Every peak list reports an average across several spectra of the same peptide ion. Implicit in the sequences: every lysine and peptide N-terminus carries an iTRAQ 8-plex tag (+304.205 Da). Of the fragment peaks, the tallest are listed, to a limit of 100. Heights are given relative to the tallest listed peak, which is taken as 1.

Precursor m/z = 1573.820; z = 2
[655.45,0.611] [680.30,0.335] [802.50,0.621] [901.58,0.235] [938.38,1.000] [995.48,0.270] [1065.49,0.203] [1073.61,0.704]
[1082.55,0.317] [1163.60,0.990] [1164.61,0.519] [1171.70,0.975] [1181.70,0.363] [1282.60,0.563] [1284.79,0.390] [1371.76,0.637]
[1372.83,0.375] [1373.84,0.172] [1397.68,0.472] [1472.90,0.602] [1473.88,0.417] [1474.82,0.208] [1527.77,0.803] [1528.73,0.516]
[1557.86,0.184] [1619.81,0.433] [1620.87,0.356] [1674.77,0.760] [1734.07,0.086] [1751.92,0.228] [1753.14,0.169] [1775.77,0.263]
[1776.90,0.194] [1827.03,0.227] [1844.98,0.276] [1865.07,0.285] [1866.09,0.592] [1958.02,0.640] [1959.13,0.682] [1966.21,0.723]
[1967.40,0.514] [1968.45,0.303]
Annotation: 655.45 y3, 802.50 y4, 901.58 y5, 1171.70 y8, 1284.79 y9, 1371.76 y10, 1472.90 y11, 1619.81 y12, 1865.07 y14, 1966.21 y15, 680.30 b3, 938.38 b5, 995.48 b6, 1082.55 b7, 1181.70 b8, 1282.60 b9, 1527.77 b11, 1674.77 b12, 1775.77 b13, 1734.07 y13-NH3, 1065.49 b7-NH3, 1163.60 b8-H2O, 1844.98 b14-H2O, 1958.02 b15-H2O, 1164.61 b8-H2O 13C, 1372.83 y10 13C, 1473.88 y11 13C, 1528.73 b11 13C, 1620.87 y12 13C, 1776.90 b13 13C, 1959.13 b15-H2O 13C, 1967.40 y15 13C
Proposed peptides: {"DLFEEGSVTNMFTSIVGNVFGFK": "99%"}
Modifications: only the fixed ones
Molecular formula: C130[13C]14H220N32[15N]2O42S
Theoretical neutral mass: 3145.6255 Da
Matched intensity: 83%
Bonds covered: 14 of 22
Order not fixed by the main ion series: D1-F3, N10-M11, V16-N18, G21-K23

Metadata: The origin of the sample is Arabidopsis thaliana. Ions fragmented via CID. Fragment tolerance: 0.5 m/z.